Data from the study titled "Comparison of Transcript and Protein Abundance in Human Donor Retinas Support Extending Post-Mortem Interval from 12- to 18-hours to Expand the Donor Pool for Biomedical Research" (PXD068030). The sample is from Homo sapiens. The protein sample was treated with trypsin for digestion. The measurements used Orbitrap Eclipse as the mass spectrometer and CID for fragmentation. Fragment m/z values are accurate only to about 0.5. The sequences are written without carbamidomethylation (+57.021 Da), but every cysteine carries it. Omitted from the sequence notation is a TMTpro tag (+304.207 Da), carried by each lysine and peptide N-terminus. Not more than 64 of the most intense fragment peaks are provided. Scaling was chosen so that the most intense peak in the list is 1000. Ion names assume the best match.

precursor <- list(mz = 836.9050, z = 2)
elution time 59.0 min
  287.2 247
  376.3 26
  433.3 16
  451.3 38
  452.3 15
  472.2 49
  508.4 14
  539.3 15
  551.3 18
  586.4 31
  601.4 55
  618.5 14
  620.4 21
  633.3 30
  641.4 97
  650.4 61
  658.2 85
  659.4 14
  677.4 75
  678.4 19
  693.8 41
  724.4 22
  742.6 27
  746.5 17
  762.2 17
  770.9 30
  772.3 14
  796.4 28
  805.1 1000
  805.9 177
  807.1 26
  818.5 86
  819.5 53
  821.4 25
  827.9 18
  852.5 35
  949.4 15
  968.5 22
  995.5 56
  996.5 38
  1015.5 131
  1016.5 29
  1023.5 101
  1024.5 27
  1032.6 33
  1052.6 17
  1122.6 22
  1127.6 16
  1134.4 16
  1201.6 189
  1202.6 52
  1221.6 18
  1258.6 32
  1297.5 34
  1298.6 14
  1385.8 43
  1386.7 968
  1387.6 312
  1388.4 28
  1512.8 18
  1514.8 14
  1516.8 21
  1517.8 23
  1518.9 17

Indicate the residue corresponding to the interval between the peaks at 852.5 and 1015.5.
That is a gap of 163.0, so it matches tyrosine (Y) (residue mass 163.1).

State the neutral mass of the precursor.
Mass (neutral) 1671.795 Da, computed as (m/z − 1.00728) × 2.

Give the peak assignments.
b9 at 1386.7 | b9 iso1 at 1387.6 | y3 at 287.2 | b7 at 1201.6 | b6 at 1015.5 | y6-17 at 641.4 | y6 at 658.2 | b7 iso1 at 1202.6 | y5 at 472.2 | b5 at 852.5 | y11 at 1297.5 | b8 at 1258.6 | b6 iso1 at 1016.5 | b1 at 376.3 | y7 at 821.4 | b4 at 724.4 | b2 at 539.3 | y11 iso1 at 1298.6 | y6 iso1 at 659.4

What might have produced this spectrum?
AYGQQYWGQPGN - near certain, 99%

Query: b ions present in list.
b1, b2, b4, b5, b6, b7, b8 and b9.

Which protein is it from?
Heterogeneous nuclear ribonucleoprotein U-like protein 2 (HNRNPUL2, Q1KMD3), residues 672 to 683.

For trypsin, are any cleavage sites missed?
No, none.